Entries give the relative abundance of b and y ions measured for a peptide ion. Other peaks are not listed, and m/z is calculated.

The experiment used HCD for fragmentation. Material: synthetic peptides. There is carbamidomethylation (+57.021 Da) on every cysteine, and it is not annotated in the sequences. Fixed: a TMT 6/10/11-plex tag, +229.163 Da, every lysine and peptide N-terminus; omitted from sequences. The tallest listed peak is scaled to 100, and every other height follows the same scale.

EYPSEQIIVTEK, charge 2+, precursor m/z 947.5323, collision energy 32
359.213   85 "b1" | 376.276   46 "y1"
505.318   22 "y2" | 522.276   100 "b2"
606.366   61 "y3" | 619.329   6 "b3"
686.898   3 "y10++" | 705.434   50 "y4"
706.361   4 "b4" | 768.430   12 "y11++"
818.518   43 "y5" | 835.404   24 "b5"
931.603   17 "y6" | 963.462   37 "b6"
1059.661   17 "y7" | 1076.546   36 "b7"
1188.704   6 "y8" | 1189.630   35 "b8"
1275.736   9 "y9" | 1288.699   26 "b9"
1372.788   70 "y10" | 1389.746   7 "b10"
1518.789   8 "b11" | 1535.852   19 "y11"

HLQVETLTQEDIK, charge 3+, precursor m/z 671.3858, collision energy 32
304.690   43 "b3++" | 354.224   38 "b4++"
367.229   13 "b1" | 376.276   100 "y1"
418.745   55 "b5++" | 431.248   4 "y5++"
469.269   72 "b6++" | 480.313   20 "b2"
481.771   3 "y6++" | 489.360   72 "y2"
525.811   13 "b7++" | 576.335   19 "b8++"
604.387   84 "y3" | 608.372   51 "b3"
640.364   4 "b9++" | 704.885   6 "b10++"
707.440   32 "b4" | 733.429   91 "y4"
762.399   6 "b11++" | 836.483   43 "b5"
861.488   48 "y5" | 937.530   35 "b6"
962.536   46 "y6" | 1050.615   23 "b7"
1075.620   7 "y7" | 1151.662   10 "b8"
1176.667   4 "y8"

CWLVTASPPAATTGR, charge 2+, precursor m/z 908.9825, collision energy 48
175.119   20 "y1" | 232.140   6 "y2"
333.188   4 "y3" | 337.185   23 "y7++"
390.201   100 "b1" | 434.236   3 "y4"
505.273   2 "y5" | 576.280   38 "b2"
673.363   3 "y7" | 689.364   25 "b3"
770.416   6 "y8" | 788.433   10 "b4"
889.480   3 "b5" | 928.485   1 "y10"
1029.532   2 "y11" | 1128.601   1 "y12"

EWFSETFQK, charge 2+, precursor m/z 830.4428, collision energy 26
359.213   100 "b1" | 376.276   44 "y1"
504.334   33 "y2" | 545.292   62 "b2"
651.403   29 "y3" | 692.361   53 "b3"
752.450   53 "y4" | 779.393   20 "b4"
881.493   23 "y5" | 908.435   41 "b5"
968.525   73 "y6" | 1009.483   28 "b6"
1115.593   62 "y7" | 1156.551   20 "b7"
1284.610   25 "b8" | 1301.673   75 "y8"

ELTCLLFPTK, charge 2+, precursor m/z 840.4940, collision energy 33
359.213   27 "b1" | 376.276   19 "y1"
472.297   20 "b2" | 477.323   5 "y2"
573.345   17 "b3" | 574.376   100 "y3"
721.445   46 "y4" | 733.375   20 "b4"
834.529   20 "y5" | 846.459   37 "b5"
947.613   7 "y6" | 959.543   47 "b6"
1106.612   32 "b7" | 1107.643   17 "y7"
1208.691   6 "y8" | 1304.712   1 "b9"
1321.775   4 "y9"

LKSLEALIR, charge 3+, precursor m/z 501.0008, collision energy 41
175.119   65 "y1" | 288.203   5 "y2"
343.254   9 "b1" | 350.760   6 "b2++"
394.276   12 "b3++" | 401.287   3 "y3"
450.818   17 "b4++" | 472.324   23 "y4"
515.339   100 "b5++" | 550.858   88 "b6++"
579.874   13 "y8++" | 601.367   9 "y5"
607.400   23 "b7++" | 714.451   6 "y6"
801.483   13 "y7" | 1029.671   5 "b5"
1100.708   4 "b6" | 1158.741   1 "y8"
1213.792   1 "b7"

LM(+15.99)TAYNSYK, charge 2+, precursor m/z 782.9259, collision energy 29
343.254   100 "b1" | 376.276   95 "y1"
490.290   41 "b2" | 539.339   34 "y2"
591.337   22 "b3" | 626.371   30 "y3"
662.374   43 "b4" | 740.414   66 "y4"
825.438   33 "b5" | 903.477   76 "y5"
939.481   15 "b6" | 974.514   76 "y6"
1026.513   12 "b7" | 1075.562   49 "y7"
1189.576   29 "b8" | 1222.598   64 "y8"